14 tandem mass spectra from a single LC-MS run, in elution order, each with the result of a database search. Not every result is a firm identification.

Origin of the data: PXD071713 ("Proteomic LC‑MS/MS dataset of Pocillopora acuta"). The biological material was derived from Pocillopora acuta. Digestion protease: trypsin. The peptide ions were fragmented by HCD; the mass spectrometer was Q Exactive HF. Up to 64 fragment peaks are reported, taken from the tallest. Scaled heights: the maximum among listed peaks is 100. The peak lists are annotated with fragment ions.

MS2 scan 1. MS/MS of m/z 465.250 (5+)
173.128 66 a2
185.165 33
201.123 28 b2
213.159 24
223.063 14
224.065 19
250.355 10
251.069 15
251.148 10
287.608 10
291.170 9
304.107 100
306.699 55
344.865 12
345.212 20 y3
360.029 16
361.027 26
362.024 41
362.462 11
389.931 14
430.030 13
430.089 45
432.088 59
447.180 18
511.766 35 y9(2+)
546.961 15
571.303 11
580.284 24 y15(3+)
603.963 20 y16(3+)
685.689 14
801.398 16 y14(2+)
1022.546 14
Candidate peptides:
1. TVVLVAHSAFHHPSDHLQPTK selected as M+1: 0.90
Calculated mass: 2320.2076 Da
Observed mass: 2321.214 Da (M+1 peak)
Order not fixed by the main ion series: T1-V2, V3-V5, S8-H12, P13-Q18, P19-K21

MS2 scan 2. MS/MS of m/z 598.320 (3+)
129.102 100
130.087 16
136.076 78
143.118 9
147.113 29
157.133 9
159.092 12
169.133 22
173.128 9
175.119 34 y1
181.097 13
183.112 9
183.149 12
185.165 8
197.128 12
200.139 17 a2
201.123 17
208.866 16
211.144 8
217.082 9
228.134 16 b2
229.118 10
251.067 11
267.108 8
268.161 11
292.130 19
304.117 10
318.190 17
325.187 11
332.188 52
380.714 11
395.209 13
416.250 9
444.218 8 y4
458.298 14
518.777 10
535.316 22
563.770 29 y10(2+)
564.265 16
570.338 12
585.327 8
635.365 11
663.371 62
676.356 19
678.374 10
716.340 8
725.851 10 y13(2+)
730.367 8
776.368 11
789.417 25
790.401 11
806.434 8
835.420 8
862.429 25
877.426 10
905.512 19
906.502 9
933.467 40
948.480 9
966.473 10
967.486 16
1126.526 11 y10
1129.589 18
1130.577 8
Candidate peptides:
1. QVIPLNPPAEC(cam)KPGDR selected as M+2: 0.30
Observed mass: 1791.938 Da (M+2 peak)

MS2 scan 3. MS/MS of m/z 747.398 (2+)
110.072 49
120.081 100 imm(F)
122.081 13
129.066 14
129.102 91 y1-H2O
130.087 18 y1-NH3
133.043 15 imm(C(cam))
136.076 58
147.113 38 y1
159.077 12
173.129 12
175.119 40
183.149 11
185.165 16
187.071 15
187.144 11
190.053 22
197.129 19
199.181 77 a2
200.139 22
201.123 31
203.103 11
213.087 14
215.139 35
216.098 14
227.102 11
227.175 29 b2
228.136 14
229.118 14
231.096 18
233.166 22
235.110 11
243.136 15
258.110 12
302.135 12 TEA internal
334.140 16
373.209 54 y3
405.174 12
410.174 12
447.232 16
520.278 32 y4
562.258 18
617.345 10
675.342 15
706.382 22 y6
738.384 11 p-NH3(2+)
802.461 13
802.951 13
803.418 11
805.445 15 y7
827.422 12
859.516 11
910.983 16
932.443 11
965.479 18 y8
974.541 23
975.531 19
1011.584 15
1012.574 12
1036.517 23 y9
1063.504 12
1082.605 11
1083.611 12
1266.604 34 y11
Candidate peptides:
1. IITEAC(cam)VSVFPEK selected as M+1: 0.90
Calculated mass: 1491.7643 Da
Observed mass: 1492.781 Da (M+1 peak)
Order not fixed by the main ion series: T3-E4, S8-V9, P11-E12

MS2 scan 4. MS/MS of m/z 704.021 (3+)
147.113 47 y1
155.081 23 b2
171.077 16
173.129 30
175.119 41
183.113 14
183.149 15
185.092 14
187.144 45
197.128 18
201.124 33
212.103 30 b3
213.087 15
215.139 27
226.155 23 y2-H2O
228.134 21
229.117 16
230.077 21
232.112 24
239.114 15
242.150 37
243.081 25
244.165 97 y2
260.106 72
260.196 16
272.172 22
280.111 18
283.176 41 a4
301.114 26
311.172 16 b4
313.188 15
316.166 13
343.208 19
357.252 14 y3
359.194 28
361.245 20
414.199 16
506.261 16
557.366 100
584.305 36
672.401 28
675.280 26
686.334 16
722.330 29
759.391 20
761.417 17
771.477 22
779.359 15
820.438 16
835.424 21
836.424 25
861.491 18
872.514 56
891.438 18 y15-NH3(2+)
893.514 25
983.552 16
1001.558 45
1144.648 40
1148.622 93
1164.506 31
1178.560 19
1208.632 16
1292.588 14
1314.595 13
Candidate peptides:
1. GPGVQLTC(cam)DTNHMEIVLPK selected as M+1: 0.80
Observed mass: 2109.041 Da (M+1 peak)

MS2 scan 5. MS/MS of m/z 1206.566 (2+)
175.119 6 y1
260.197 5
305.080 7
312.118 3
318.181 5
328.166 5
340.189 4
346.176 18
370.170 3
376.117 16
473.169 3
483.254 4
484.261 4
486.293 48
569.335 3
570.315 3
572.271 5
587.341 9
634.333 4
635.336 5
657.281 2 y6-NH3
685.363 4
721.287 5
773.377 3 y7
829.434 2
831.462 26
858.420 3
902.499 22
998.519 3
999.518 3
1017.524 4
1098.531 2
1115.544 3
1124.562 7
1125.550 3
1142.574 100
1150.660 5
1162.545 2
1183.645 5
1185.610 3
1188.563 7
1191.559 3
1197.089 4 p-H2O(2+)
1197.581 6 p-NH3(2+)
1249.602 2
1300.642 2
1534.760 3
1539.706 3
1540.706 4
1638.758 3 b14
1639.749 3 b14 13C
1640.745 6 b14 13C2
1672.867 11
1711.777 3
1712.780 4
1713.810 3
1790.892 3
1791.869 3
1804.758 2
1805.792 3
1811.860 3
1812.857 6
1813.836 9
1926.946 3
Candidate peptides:
1. RHPDADTLFVEEIDVGEESPR selected as M+1: 0.40
2. GPGKTMQVEPHVSGEEREDSSR: 0.15
Observed mass: 2411.117 Da (M+1 peak)

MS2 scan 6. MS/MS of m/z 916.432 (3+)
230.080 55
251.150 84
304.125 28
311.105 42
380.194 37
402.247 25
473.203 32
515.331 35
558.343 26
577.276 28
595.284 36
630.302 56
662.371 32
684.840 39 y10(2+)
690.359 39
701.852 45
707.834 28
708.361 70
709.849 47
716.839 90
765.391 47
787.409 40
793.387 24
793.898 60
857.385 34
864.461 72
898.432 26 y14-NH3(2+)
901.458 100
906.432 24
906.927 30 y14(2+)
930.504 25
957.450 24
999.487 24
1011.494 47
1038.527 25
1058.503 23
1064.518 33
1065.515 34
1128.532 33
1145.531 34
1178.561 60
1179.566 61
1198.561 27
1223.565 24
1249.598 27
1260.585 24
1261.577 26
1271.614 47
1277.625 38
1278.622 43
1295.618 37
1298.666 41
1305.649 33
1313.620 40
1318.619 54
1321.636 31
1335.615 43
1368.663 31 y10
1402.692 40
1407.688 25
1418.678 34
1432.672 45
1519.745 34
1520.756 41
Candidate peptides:
1. ELN(deam)YTEALKNDSFGWVRM(ox)C(cam)QIR: 0.15
2. ELNYTEALKN(deam)DSFGWVRM(ox)C(cam)QIR: 0.10
Observed mass: 2746.274 Da

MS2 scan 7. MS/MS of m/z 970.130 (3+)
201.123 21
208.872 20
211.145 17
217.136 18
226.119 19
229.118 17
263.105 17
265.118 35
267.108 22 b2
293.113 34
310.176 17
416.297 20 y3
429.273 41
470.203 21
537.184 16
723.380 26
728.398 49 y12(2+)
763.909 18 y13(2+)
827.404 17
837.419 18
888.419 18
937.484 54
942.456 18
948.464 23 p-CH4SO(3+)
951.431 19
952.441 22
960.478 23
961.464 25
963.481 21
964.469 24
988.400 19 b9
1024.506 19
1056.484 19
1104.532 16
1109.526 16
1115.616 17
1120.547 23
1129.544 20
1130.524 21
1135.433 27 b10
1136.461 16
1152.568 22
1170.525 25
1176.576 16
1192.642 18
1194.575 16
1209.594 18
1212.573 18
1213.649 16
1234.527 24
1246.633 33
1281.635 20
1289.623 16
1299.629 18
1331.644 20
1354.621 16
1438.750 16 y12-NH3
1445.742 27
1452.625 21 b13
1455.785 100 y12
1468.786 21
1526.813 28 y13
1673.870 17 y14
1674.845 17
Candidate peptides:
1. EHGTDYLDGM(ox)VFAPDQTQELLDKIR selected as M+1: 0.80
Observed mass: 2907.368 Da (M+1 peak)

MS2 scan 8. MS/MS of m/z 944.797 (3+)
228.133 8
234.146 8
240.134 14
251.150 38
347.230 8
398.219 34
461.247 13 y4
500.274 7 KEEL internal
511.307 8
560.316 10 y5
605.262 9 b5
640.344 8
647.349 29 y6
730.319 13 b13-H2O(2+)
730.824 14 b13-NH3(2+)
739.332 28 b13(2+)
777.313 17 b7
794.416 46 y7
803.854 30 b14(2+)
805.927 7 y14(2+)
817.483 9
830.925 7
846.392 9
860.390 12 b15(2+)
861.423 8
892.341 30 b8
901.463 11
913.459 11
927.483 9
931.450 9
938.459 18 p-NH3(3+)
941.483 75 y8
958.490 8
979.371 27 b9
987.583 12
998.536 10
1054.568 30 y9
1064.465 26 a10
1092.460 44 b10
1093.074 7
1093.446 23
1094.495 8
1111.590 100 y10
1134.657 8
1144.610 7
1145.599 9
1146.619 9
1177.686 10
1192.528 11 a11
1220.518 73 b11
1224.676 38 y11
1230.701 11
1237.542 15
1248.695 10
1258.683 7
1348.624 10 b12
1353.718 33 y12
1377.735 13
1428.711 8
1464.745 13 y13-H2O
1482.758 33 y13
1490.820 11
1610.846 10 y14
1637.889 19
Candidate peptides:
1. FADRDGDDSIQKEELGLFFSVAQSR selected as M+2: 0.99
Calculated mass: 2829.3570 Da
Observed mass: 2831.369 Da (M+2 peak)
Order not fixed by the main ion series: F1-D5, G6-D7, A22-R25

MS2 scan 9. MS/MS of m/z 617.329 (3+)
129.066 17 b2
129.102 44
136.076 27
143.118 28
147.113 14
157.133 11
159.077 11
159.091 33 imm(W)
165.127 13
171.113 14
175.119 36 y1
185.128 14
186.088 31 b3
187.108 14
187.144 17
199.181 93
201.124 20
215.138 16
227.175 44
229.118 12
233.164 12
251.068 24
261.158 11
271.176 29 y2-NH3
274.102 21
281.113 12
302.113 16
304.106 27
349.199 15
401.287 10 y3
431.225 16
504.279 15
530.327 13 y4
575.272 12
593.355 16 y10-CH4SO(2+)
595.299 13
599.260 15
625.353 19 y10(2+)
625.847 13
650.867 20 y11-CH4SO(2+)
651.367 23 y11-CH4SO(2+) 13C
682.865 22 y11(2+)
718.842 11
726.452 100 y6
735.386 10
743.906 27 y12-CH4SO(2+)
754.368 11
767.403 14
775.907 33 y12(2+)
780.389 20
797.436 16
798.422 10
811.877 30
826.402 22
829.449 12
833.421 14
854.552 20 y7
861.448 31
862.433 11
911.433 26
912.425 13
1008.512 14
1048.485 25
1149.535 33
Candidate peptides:
1. GAGLWDFTM(ox)KPVELLR selected as M+1: 0.99
Calculated mass: 1847.9604 Da
Observed mass: 1848.965 Da (M+1 peak)
Order not fixed by the main ion series: G1-A2, F7-M9, P11-V12

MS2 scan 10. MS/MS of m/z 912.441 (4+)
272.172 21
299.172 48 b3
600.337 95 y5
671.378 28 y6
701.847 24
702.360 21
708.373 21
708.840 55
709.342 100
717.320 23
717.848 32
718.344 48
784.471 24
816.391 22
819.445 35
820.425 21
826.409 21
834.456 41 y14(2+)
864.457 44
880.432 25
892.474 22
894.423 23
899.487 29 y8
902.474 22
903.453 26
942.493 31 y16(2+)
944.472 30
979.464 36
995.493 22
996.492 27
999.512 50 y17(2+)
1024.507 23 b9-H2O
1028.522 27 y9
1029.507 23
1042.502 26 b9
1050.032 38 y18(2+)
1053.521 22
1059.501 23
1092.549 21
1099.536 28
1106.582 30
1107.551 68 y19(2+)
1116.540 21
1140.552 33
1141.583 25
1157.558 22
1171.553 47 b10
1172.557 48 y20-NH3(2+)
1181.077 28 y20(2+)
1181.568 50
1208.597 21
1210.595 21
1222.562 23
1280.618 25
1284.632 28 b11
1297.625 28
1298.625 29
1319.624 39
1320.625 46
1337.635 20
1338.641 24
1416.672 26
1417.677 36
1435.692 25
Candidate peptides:
1. INALEKEEDELM(ox)DTNTDLREQLEDLAPQVEK selected as M+2: 0.90
Calculated mass: 3643.7411 Da
Observed mass: 3645.735 Da (M+2 peak)
Order not fixed by the main ion series: I1-A3, L4-D9, T16-D17, L18-L22, D24-L25, P27-K31

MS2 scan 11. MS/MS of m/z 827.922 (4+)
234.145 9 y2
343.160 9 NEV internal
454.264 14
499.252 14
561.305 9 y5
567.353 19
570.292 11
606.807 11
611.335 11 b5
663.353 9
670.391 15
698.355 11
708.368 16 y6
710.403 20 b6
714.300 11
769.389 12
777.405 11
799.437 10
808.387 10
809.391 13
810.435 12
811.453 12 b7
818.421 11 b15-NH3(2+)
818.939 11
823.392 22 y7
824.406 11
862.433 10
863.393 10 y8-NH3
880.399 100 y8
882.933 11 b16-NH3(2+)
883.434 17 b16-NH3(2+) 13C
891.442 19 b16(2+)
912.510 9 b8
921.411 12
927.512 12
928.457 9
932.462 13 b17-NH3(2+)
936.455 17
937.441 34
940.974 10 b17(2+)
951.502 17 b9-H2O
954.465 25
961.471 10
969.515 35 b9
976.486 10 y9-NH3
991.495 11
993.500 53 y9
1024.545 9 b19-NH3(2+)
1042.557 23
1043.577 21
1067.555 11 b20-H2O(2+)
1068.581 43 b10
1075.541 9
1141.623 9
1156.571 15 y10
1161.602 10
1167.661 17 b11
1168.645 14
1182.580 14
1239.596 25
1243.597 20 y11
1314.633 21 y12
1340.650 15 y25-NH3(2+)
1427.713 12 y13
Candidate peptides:
1. VLHNFVTTGVVNQENEVIASYIGDFNNVSK selected as M+1: 0.98
Calculated mass: 3306.6521 Da
Observed mass: 3307.659 Da (M+1 peak)
Order not fixed by the main ion series: V1-F5, N12-E16, N26-V28, S29-K30

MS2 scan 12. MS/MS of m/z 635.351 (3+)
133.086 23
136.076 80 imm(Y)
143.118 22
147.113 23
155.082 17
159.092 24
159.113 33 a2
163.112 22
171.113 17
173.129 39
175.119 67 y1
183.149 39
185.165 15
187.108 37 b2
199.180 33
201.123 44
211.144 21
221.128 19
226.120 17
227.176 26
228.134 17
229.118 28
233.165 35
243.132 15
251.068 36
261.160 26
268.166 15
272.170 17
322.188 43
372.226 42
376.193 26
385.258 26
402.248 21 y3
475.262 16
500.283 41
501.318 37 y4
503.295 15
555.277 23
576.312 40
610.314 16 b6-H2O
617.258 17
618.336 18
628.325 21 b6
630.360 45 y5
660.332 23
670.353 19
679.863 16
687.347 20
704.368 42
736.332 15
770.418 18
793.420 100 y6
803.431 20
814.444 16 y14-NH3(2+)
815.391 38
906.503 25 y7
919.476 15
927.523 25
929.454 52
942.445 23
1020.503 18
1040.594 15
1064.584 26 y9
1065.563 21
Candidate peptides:
1. SVAQLEPISAIYEVVQR selected as M+2: 0.99
Calculated mass: 1901.0258 Da
Observed mass: 1903.031 Da (M+2 peak)
Order not fixed by the main ion series: S1-V2, A3-E6, P7-I8, S9-A10, V15-Q16

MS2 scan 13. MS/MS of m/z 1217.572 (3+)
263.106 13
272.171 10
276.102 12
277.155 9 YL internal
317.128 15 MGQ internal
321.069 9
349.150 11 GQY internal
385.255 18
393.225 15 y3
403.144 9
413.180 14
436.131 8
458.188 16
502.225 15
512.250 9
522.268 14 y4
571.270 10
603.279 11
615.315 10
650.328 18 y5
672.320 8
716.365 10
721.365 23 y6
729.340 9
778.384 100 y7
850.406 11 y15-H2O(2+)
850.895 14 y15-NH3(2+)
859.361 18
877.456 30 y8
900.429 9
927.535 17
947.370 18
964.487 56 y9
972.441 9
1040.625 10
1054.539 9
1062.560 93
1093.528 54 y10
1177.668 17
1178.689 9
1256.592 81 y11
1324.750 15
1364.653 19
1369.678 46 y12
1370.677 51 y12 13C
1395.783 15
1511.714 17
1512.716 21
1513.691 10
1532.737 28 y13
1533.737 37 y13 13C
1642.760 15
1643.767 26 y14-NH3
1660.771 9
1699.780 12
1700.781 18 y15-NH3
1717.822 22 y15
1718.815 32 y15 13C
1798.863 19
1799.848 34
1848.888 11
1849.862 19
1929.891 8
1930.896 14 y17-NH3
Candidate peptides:
1. DVEDLTGLQHQDFM(ox)GVMGQYLYESVGAQEFAR selected as M+1: 0.60
2. DVEDLTGLQHQDFMGVM(ox)GQYLYESVGAQEFAR selected as M+1: 0.20
Observed mass: 3649.694 Da (M+1 peak)

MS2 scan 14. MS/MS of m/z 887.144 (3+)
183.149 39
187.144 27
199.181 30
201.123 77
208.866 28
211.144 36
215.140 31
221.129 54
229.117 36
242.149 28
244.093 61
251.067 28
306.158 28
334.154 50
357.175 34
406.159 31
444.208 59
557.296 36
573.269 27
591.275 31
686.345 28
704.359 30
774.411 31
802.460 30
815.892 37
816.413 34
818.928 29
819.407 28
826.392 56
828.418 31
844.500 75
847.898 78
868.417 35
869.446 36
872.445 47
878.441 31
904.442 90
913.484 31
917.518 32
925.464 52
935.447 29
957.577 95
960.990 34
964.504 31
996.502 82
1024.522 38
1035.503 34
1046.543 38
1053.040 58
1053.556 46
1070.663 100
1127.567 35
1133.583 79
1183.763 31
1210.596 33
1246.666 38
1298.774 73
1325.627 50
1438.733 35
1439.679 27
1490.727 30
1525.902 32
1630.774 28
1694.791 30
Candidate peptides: not identified
Observed mass: 2658.410 Da